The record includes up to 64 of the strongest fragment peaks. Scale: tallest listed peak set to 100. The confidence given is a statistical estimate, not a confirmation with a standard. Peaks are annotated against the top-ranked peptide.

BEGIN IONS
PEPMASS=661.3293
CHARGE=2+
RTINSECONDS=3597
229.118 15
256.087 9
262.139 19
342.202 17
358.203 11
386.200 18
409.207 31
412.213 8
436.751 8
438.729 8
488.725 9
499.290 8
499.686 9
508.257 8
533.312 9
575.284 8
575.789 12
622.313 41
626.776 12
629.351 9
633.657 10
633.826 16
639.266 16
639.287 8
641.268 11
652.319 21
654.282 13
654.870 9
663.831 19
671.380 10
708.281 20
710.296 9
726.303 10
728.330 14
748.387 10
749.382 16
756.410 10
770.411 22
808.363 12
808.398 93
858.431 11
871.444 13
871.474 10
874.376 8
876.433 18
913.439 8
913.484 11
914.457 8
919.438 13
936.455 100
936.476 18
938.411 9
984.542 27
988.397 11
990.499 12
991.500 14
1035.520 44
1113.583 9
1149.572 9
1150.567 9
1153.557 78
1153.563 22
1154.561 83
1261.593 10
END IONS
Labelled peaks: 262.14 = y2, 386.20 = b4, 409.21 = y3, 575.28 = y9++, 575.79 = y9++ isotope, 622.31 = y5, 652.32 = p-H2O++, 808.40 = y6, 913.44 = b8, 919.44 = y7-NH3, 936.46 = y7, 1035.52 = y8, 1149.57 = y9, 1150.57 = y9 isotope
Putative IDs:
#1 ATNVQWNVFDK	99%
PTMs: none
Chemical formula: C60H88N16O18
Theoretical neutral mass: 1320.6463 Da
Precursor error: -1.7 ppm
Cleavages seen: 7 of 10
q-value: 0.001
Measured neutral mass: 1320.644 Da
Specificity: one end was not made by the enzyme

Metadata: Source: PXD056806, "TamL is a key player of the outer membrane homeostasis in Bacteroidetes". organism=Flavobacterium johnsoniae. Conditions of this sample: medium: CYE medium. Digestion of the proteins employed trypsin. MS instrument: timsTOF Pro.